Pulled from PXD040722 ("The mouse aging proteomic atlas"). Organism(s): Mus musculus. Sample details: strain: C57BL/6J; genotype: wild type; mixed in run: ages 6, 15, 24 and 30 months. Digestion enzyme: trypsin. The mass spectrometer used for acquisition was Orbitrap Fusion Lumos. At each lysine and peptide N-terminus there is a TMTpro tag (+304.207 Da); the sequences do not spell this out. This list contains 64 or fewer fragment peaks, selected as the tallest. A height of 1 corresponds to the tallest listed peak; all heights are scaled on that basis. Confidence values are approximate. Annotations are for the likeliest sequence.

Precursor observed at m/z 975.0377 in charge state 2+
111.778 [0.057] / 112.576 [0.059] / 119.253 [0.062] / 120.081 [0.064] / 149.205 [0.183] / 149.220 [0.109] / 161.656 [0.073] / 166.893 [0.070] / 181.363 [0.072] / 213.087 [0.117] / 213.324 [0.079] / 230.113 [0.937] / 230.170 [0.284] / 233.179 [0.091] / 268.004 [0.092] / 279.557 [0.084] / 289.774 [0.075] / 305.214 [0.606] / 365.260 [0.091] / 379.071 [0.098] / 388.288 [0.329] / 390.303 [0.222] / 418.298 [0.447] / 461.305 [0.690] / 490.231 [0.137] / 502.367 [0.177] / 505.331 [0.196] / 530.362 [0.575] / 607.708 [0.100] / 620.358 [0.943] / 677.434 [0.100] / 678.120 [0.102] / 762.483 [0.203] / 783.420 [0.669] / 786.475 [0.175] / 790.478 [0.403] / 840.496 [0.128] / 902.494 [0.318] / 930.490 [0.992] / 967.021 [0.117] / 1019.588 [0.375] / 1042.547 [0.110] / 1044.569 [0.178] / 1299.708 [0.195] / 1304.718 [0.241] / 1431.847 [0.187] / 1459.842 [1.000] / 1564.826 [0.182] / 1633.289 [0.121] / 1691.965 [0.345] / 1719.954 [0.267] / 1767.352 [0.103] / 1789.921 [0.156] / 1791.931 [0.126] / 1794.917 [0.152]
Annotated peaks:
mz,ion
120.08,immonium F
213.09,y2-NH3
230.11,y2
305.21,tag ion
390.30,a1
418.30,b1
490.23,y4
502.37,int. PK-CO
505.33,b2
530.36,int. PK
620.36,b3
677.43,int. FPK
783.42,b4
790.48,int. PKPY
840.50,int. YFPK
902.49,a5
930.49,b5
1019.59,y6
1431.85,a7
1459.84,b7
1691.97,a9
1719.95,b9
Proposed peptides:
#1 LSDYFPKPYPN 0.99
Modified residues: only the fixed ones | Elemental formula: C81[13C]14H139N15[15N]4O24 | Calculated mass: 1948.0591 Da | Protein: Cytochrome c1, heme protein, mitochondrial (Cyc1, Q9D0M3) | Species: Mus musculus | Precursor neutral mass: 1948.061 Da | Residues whose order the peaks leave open: P6-K7, P8-Y9, P10-N11